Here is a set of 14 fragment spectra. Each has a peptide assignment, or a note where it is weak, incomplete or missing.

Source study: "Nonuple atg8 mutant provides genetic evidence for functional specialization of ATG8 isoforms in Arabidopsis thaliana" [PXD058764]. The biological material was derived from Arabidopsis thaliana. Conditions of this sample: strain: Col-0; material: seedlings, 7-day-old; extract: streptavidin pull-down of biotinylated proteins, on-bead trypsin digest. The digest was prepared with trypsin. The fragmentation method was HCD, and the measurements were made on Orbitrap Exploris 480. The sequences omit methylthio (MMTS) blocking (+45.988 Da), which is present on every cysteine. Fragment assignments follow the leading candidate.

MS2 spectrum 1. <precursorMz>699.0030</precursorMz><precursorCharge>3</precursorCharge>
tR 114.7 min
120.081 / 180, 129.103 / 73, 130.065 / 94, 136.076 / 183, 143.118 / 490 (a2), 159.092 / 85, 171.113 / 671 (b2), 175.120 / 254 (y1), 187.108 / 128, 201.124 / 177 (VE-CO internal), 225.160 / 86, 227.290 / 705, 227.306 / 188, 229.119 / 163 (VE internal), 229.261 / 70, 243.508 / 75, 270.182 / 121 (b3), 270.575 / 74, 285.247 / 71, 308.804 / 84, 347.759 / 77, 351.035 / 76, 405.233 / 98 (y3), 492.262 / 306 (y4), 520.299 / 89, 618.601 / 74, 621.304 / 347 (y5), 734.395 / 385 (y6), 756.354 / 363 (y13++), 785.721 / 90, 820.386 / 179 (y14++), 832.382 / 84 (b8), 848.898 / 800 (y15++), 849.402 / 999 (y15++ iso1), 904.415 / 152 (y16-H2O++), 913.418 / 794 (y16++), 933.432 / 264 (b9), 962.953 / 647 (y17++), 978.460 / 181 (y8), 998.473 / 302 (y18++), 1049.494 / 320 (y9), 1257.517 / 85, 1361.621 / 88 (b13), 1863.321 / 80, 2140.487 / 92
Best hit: VAVEGQPETIAEDIESMVR with a sodium ion in place of a proton (+21.982 Da); the site is not settled [fairly high, 90%]
Precursor neutral mass: 2093.987 Da

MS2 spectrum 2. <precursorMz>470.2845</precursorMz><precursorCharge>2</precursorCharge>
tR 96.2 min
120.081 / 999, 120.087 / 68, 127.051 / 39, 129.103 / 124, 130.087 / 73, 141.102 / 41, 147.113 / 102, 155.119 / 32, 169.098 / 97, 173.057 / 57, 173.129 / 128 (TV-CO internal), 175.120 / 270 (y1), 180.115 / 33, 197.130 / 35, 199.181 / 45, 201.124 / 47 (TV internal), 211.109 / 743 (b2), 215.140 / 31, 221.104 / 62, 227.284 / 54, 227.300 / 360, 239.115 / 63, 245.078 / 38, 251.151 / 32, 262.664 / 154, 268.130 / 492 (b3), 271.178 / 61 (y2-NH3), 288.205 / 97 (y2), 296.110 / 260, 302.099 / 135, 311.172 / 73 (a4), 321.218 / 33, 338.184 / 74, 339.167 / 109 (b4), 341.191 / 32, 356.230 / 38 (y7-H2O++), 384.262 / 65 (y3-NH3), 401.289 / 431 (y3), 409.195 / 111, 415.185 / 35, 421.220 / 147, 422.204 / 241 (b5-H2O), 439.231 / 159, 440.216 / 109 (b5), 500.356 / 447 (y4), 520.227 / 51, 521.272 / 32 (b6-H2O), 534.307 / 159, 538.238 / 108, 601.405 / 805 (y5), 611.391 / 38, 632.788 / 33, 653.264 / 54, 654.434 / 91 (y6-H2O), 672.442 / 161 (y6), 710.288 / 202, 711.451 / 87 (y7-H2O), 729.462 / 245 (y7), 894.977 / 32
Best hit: LN(-nh3)GATVLLR [medium, 75%]
Precursor neutral mass: 938.554 Da

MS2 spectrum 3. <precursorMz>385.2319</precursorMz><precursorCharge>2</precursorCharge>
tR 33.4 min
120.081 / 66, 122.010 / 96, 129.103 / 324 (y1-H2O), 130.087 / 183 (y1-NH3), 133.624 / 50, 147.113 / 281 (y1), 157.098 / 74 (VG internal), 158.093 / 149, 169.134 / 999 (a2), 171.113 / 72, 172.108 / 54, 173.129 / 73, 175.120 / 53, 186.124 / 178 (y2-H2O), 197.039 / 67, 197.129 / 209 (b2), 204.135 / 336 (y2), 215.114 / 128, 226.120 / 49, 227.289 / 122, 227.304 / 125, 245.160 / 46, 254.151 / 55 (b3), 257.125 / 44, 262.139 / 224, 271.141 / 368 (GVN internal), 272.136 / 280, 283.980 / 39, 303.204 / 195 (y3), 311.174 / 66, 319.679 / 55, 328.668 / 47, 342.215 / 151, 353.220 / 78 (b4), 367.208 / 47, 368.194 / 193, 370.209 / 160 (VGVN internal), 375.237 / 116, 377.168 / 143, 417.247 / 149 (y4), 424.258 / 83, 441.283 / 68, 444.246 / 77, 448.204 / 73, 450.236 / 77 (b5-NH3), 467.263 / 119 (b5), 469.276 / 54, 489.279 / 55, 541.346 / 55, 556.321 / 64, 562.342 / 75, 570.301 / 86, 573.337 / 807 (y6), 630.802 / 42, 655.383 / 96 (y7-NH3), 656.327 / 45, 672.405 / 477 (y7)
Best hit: PVGVNVGK [high, 99%]
Calculated mass: 768.4494 Da
Error: -0.2 ppm
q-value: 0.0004
Precursor neutral mass: 768.449 Da

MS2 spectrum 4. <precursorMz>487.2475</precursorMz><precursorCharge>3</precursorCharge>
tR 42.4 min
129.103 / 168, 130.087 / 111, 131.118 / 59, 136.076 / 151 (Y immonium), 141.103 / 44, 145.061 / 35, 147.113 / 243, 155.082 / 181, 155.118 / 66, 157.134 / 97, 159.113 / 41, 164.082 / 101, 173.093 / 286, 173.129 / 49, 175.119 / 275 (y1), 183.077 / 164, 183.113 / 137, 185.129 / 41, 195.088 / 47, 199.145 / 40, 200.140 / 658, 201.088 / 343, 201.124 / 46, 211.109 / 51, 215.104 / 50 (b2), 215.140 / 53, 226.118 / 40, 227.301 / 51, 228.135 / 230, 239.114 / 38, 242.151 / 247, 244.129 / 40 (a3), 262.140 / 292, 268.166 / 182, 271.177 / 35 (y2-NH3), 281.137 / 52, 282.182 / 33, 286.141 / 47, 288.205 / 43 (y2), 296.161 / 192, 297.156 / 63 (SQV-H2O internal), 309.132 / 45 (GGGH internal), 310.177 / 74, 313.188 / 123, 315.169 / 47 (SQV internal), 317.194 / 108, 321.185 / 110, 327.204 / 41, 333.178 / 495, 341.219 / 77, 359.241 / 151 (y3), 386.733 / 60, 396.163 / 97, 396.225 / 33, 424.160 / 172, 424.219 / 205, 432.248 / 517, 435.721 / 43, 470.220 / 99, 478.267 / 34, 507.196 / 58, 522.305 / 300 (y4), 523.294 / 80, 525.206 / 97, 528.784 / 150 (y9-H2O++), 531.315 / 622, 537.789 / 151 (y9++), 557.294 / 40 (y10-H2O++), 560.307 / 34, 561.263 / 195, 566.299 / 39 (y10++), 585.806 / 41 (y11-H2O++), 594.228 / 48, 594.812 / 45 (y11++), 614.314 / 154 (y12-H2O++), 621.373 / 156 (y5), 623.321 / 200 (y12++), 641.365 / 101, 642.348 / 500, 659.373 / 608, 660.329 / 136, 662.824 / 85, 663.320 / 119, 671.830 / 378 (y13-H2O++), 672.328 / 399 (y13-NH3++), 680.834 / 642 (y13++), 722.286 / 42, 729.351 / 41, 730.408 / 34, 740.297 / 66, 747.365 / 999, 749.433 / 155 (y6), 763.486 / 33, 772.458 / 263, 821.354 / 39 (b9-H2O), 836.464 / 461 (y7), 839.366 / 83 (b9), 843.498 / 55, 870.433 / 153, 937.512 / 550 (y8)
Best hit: VN(deam)GGGHTSQVYAIR [high, 99%]
Calculated mass: 1458.7215 Da
Error: -0.6 ppm
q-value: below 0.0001
Precursor neutral mass: 1458.721 Da

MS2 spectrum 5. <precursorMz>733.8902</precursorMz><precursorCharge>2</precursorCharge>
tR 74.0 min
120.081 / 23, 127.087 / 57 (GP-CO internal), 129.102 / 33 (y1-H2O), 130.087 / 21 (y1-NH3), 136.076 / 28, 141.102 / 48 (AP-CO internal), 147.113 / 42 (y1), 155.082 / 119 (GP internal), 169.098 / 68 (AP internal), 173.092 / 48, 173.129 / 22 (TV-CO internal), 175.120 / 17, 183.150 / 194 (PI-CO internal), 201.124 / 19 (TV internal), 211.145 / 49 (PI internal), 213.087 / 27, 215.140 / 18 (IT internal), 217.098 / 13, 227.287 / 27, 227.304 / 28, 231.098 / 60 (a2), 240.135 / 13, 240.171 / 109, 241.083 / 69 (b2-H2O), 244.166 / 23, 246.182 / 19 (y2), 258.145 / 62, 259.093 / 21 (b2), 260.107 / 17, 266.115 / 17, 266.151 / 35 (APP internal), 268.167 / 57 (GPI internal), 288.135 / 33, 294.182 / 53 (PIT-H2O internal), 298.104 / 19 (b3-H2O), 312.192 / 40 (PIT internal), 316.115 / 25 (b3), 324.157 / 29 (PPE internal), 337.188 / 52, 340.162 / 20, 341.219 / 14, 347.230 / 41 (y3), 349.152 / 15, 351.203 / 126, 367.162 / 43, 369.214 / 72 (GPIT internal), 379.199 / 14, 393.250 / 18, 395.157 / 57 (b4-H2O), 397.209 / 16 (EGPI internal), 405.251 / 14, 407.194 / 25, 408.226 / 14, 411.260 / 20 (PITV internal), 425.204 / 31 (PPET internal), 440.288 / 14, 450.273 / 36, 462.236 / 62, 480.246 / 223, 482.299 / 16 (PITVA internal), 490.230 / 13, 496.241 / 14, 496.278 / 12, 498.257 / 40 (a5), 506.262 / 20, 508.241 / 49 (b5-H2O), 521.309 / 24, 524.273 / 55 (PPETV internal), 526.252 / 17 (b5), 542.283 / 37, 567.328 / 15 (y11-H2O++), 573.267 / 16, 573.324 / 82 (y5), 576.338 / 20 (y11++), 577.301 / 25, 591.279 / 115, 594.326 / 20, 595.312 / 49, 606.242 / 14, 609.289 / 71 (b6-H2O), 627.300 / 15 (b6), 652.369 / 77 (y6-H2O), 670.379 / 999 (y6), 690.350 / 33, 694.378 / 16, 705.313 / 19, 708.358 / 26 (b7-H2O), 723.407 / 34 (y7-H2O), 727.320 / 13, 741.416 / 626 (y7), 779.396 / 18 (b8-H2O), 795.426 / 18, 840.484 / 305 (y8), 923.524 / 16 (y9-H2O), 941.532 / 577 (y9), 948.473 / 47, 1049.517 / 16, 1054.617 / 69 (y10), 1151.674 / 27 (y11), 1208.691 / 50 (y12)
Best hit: EEGPITVAPPETVK [high, 99%]
Calculated mass: 1465.7664 Da
Error: -0.4 ppm
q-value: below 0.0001
Precursor neutral mass: 1465.766 Da

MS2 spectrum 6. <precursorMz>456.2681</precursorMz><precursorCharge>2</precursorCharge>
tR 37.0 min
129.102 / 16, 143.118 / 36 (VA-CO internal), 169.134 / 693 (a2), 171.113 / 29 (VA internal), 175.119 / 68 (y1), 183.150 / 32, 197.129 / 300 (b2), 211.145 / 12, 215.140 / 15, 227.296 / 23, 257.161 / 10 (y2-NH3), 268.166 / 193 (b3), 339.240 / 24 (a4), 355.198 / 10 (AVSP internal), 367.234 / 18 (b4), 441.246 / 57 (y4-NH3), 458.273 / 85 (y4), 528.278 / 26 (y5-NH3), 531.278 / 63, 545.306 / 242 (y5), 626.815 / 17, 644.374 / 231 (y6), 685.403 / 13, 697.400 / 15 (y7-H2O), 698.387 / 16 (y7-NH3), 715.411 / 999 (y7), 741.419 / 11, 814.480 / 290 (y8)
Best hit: PVAVSPSVR [high, 99%]
Calculated mass: 910.5236 Da
Error: -2.2 ppm
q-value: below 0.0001
Precursor neutral mass: 910.522 Da

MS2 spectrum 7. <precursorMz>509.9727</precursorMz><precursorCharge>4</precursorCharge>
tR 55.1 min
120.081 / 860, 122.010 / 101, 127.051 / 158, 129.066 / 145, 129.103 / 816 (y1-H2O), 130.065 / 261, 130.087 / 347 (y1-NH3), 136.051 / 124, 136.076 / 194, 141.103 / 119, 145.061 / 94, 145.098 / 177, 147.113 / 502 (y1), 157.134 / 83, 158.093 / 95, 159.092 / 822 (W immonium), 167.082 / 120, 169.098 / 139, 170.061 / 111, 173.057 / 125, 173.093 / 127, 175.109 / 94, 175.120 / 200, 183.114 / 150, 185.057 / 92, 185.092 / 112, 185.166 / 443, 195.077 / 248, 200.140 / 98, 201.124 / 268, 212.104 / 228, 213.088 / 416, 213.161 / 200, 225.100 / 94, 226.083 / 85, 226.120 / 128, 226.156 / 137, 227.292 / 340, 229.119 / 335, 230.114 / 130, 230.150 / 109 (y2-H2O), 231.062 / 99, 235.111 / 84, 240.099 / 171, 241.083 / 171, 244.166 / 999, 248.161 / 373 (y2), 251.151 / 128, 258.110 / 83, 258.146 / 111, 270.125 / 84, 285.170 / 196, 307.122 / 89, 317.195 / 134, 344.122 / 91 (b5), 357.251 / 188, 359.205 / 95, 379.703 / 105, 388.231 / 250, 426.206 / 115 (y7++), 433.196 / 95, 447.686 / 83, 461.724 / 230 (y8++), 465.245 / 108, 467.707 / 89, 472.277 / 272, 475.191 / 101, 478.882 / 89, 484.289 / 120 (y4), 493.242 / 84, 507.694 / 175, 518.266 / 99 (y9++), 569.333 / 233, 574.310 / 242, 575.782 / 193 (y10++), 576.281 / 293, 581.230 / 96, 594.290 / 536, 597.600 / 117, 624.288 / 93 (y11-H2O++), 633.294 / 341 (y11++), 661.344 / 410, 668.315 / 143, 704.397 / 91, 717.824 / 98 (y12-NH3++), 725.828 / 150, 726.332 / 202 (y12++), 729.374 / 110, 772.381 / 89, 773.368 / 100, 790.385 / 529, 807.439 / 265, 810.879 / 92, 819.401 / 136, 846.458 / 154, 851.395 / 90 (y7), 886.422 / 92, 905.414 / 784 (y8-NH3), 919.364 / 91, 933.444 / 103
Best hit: GGN(deam)GGNQWDDLADHDHVTK [fairly high, 85%]; GGNGGN(deam)QWDDLADHDHVTK [very low, 5%]
Calculated mass: 2035.8620 Da
Error: -0.2 ppm
Precursor neutral mass: 2035.862 Da

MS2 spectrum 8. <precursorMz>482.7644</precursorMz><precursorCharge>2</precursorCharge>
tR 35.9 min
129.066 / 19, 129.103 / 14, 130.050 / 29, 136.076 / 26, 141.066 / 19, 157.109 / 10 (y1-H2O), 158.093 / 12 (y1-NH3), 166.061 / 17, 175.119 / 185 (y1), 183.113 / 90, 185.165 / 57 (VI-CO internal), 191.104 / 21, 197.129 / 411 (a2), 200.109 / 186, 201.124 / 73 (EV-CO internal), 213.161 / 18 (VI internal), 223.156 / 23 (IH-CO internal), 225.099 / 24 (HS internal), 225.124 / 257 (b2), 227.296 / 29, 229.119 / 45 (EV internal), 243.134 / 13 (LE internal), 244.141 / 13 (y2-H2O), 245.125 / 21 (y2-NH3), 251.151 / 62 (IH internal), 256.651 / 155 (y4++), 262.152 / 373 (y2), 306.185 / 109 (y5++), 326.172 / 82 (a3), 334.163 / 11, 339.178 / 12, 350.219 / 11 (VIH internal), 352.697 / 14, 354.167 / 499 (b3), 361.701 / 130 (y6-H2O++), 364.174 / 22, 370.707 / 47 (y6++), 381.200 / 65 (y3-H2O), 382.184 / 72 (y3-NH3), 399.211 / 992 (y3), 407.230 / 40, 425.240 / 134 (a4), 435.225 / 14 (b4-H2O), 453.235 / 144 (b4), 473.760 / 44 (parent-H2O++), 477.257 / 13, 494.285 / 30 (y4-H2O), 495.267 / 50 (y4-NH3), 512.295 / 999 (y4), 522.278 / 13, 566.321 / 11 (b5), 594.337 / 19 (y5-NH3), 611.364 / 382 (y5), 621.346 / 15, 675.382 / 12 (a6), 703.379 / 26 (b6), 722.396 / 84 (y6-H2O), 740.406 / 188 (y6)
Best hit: E(-h2o)LEVIHSR [low, 60%]; ELE(-h2o)VIHSR [very low, 25%]
These differ only in where the modification sits.
Precursor neutral mass: 963.514 Da

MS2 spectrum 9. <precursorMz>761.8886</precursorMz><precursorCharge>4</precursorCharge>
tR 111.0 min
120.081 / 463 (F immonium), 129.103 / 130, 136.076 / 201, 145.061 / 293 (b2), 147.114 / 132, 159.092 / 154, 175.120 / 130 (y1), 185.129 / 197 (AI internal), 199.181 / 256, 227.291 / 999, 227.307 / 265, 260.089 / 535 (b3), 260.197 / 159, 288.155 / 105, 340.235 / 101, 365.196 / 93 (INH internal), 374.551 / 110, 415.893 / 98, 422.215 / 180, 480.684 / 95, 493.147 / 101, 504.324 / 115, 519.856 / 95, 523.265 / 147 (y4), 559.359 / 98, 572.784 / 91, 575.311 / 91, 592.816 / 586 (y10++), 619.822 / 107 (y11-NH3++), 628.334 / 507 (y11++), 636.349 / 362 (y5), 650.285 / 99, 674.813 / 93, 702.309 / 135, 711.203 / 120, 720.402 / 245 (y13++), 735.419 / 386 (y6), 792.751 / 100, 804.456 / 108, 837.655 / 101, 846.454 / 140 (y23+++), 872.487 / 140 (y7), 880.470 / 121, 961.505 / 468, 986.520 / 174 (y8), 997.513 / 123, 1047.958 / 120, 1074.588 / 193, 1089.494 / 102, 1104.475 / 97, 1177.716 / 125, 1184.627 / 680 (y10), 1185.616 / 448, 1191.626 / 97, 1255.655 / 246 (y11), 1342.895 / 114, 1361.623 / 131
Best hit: SGDFTTAINHFTEAIALAPTNHVLFSNR [fairly high, 90%]
Calculated mass: 3043.5152 Da
Error: +3.3 ppm
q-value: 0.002
Precursor neutral mass: 3043.525 Da

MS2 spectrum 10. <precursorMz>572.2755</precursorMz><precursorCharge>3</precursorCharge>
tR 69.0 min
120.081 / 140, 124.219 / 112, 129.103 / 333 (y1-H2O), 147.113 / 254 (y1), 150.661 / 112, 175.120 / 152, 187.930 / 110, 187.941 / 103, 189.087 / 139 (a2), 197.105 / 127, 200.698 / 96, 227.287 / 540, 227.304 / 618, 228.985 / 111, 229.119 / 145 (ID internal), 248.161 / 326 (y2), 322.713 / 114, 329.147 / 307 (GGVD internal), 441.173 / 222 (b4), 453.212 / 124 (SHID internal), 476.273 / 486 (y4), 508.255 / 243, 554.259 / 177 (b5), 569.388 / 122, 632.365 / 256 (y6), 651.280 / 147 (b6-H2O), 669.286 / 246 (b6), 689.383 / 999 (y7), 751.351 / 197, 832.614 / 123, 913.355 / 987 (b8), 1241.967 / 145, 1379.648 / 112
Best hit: DTSHIDEDLGGVDITK [high, 99%]
Calculated mass: 1713.8057 Da
Error: -0.6 ppm
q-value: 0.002
Precursor neutral mass: 1713.805 Da

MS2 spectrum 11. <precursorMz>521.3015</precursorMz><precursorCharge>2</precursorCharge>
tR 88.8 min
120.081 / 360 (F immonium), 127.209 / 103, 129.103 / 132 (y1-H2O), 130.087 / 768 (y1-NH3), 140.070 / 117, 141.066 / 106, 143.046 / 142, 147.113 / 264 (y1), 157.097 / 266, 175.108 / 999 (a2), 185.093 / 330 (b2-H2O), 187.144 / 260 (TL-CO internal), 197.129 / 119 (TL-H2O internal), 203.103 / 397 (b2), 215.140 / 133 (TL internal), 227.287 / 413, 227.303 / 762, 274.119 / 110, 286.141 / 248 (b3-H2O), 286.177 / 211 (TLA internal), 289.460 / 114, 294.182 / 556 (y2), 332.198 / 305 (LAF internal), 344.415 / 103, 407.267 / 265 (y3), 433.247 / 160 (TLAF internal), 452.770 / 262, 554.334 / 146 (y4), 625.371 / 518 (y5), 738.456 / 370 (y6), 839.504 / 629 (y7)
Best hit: TTTLAFIFK [high, 99%]
Calculated mass: 1040.5906 Da
Error: -2.1 ppm
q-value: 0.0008
Precursor neutral mass: 1040.588 Da

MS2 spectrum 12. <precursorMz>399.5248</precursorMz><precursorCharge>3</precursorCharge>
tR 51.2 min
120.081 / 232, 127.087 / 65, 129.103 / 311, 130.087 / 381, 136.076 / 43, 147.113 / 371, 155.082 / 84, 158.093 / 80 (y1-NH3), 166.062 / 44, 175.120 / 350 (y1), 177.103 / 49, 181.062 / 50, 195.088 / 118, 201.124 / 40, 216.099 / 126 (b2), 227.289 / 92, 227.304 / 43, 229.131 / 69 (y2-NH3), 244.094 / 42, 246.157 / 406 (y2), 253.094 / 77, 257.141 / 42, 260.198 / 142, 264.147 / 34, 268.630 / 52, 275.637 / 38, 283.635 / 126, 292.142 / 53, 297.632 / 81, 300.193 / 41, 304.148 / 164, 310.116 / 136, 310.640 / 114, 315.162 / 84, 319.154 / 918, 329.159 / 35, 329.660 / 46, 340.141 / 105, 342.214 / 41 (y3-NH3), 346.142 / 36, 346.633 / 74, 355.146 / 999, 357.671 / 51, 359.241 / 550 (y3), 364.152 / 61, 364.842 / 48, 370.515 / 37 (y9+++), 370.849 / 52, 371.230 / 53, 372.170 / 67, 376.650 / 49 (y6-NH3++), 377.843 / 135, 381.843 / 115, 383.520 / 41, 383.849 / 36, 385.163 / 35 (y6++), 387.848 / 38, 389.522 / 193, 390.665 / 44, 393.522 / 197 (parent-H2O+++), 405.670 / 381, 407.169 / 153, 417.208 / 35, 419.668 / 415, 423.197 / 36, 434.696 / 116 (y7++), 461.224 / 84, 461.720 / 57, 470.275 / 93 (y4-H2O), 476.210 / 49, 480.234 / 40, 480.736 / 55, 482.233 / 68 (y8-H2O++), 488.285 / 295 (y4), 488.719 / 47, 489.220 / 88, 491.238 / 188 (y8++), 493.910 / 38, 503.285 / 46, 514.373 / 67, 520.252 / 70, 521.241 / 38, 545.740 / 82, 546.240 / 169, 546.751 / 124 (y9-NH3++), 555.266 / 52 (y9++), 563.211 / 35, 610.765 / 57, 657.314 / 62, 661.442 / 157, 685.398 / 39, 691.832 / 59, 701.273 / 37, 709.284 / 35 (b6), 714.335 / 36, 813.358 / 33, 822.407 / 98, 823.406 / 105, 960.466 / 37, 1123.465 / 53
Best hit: SQIVQDELAR, carrying a calcium ion in place of two protons (+37.947 Da) at an undetermined site [fairly high, 90%]
Precursor neutral mass: 1195.553 Da

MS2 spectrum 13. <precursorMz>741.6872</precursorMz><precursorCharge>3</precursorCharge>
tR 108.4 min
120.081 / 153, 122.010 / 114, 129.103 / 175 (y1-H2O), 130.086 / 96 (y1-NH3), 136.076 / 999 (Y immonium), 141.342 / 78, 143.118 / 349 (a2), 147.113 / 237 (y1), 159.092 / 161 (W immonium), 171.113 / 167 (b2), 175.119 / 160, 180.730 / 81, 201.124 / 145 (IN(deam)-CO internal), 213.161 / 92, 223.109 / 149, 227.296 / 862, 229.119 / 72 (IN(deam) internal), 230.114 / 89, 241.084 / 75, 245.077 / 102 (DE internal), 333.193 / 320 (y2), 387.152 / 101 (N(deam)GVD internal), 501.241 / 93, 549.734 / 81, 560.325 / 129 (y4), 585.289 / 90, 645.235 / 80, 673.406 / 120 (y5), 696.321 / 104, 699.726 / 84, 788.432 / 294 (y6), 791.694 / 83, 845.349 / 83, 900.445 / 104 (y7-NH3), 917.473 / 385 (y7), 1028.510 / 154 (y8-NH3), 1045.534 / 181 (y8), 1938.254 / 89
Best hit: GLIN(deam)GVDEESYQEDINLWK [fairly high, 90%]
Calculated mass: 2222.0379 Da
Error: +0.8 ppm
Precursor neutral mass: 2222.040 Da

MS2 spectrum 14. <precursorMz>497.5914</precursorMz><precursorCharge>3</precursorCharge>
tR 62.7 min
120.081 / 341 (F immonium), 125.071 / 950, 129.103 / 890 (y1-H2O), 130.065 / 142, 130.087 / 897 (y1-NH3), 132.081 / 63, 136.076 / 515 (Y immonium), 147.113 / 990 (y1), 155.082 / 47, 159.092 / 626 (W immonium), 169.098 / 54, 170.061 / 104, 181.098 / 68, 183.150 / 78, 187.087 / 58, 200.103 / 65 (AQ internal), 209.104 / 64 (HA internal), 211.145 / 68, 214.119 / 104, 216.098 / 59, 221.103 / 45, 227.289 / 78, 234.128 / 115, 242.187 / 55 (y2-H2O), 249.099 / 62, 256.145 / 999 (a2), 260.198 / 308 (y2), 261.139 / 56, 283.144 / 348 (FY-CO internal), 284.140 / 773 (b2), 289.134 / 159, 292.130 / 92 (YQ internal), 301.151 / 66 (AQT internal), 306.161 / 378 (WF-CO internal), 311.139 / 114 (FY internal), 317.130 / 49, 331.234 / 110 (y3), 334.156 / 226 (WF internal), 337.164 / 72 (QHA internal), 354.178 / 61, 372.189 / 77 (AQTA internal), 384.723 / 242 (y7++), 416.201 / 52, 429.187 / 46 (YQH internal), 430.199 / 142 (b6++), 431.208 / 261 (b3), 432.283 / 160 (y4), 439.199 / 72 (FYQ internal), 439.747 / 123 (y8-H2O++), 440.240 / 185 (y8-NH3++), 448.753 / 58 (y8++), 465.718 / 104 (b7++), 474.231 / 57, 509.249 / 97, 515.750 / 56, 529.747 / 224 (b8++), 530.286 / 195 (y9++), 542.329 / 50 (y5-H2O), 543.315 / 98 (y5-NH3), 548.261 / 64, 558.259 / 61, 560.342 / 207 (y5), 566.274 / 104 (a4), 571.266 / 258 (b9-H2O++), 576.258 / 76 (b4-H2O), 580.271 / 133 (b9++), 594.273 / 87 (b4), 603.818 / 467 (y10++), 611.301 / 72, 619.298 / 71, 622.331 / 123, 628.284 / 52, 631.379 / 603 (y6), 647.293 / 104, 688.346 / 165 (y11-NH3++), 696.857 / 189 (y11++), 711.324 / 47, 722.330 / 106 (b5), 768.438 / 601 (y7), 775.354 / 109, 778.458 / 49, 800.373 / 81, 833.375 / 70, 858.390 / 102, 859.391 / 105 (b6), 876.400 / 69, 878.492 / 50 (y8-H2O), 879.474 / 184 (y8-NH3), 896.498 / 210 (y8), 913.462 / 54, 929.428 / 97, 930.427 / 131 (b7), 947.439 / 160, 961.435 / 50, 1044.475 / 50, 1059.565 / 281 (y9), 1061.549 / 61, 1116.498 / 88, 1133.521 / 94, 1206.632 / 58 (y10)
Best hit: PWFYQHAQTALK selected as M+1 [fairly high, 90%]
Calculated mass: 1488.7514 Da
Precursor neutral mass: 1489.752 Da (M+1 peak)